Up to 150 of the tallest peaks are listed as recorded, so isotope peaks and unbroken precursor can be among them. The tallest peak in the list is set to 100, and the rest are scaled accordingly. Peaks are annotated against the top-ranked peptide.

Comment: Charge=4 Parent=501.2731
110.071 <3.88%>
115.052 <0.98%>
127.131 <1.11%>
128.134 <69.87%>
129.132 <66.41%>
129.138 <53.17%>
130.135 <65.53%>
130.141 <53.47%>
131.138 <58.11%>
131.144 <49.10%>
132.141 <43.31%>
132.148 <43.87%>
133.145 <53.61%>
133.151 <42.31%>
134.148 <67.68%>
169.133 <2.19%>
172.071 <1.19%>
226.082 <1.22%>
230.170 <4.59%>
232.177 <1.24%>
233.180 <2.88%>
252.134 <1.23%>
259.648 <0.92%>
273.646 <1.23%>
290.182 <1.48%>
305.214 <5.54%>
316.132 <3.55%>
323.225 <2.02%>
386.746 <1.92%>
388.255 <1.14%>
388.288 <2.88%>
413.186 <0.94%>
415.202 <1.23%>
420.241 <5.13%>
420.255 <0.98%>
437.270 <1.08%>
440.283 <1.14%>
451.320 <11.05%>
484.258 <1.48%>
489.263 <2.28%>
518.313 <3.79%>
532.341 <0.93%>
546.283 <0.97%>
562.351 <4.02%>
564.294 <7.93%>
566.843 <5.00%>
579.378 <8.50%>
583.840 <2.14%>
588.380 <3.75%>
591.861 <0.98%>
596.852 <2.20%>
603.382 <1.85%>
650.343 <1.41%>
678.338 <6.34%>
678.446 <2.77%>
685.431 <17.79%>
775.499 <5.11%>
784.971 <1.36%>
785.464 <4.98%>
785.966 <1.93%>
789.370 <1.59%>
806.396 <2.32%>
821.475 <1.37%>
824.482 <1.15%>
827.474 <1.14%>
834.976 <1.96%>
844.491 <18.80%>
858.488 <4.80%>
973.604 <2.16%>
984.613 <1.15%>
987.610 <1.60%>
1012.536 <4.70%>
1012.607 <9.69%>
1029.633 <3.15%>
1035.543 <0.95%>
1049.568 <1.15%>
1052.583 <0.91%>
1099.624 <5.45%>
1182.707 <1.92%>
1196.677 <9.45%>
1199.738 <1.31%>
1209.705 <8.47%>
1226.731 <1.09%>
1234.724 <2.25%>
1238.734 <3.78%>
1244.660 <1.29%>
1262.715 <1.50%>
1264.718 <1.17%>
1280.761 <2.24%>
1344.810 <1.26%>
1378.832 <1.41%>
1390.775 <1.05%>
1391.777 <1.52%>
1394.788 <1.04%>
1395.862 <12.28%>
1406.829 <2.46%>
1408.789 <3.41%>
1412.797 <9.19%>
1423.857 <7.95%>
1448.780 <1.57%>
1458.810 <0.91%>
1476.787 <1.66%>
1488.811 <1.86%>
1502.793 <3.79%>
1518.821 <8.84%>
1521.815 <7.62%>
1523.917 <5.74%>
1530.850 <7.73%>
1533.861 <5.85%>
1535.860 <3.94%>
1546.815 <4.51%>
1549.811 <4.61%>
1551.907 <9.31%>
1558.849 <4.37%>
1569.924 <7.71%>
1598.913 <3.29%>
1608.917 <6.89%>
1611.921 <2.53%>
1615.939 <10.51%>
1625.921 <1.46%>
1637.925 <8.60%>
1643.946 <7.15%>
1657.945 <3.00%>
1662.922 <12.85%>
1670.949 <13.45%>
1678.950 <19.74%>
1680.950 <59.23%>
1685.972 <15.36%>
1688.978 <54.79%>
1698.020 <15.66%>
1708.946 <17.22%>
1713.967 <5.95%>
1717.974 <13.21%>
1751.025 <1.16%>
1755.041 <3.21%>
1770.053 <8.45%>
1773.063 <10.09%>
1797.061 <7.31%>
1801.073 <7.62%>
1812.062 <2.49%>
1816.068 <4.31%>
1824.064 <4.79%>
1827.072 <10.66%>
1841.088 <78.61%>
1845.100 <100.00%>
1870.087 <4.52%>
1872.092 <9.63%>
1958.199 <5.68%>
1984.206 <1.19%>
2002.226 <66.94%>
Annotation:
m/z 451.320: y1+
m/z 588.380: y2+
m/z 685.431: y3+
m/z 1099.624: y7+
m/z 1196.677: y8+
m/z 420.241: b1+
m/z 564.294: b3+
m/z 678.338: b4+
m/z 806.396: b5+
m/z 489.263: b2-H2O+
m/z 546.283: b3-H2O+
m/z 789.370: b5-NH3+
m/z 650.343: a4+
m/z 110.071: imm H
m/z 305.214: cleaved tag
m/z 127.131: tag reporter
m/z 128.134: tag reporter
m/z 129.132: tag reporter
m/z 129.138: tag reporter
m/z 130.135: tag reporter
m/z 130.141: tag reporter
m/z 131.138: tag reporter
m/z 131.144: tag reporter
m/z 132.141: tag reporter
m/z 132.148: tag reporter
m/z 133.145: tag reporter
m/z 133.151: tag reporter
m/z 134.148: tag reporter
Peptide call: [+304.2071]-DSGNQPPAM[+15.9949]VPHK[+304.2071] [probable, 90%]
Formula: C74[13C]14H142N20[15N]4O26S | Theoretical neutral mass: 2001.0599 Da | Matched intensity: 46% | Organism: Rattus norvegicus | Precursor neutral mass: 2001.063 Da | Order not shown by the fragments: S2-G3, P7-V10

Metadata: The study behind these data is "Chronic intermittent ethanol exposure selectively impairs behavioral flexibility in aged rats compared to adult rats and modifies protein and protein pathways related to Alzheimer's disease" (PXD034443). This one is from Rattus norvegicus. Sample details: material: hippocampus; time: aged (70 weeks old at start); tmt mix: ethanol gavage and water gavage rats; fraction: 1. The digesting enzyme was trypsin. Instrument for these spectra: Q Exactive HF.